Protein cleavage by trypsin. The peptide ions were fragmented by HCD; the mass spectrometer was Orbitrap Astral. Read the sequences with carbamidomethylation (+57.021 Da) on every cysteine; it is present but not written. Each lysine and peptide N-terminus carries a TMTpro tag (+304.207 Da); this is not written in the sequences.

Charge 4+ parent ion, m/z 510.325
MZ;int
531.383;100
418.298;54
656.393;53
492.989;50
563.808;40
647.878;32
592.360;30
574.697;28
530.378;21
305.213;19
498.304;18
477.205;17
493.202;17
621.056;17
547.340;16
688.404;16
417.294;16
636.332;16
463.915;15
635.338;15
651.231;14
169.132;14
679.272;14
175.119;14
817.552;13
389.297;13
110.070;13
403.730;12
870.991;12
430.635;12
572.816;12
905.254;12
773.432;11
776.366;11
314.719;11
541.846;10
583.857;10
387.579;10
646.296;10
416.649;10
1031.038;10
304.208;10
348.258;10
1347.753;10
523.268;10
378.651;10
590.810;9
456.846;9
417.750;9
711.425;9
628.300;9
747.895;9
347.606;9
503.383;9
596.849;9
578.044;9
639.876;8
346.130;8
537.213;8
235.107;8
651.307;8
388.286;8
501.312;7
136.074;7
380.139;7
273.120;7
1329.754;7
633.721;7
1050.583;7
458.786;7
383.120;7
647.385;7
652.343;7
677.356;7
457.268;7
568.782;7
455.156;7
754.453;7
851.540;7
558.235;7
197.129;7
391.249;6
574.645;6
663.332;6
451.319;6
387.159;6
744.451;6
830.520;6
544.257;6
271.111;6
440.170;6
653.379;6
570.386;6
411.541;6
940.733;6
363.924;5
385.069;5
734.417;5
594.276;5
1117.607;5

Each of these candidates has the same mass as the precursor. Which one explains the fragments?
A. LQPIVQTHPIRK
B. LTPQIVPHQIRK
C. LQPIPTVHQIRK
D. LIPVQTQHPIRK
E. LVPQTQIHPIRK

Option D.

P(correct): 0.99
Marked peaks: immonium H = 110.07 | y2^2 = 304.21 | whole tag = 305.21 | b1 = 418.30 | y1 = 451.32 | a2 = 503.38 | b2 = 531.38 | y6^2 = 541.85 | y7-NH3^2 = 583.86 | y7^2 = 592.36 | y8-H2O^2 = 647.39 | y8-NH3^2 = 647.88 | y8^2 = 656.39 | y10^2 = 754.45 | y4 = 817.55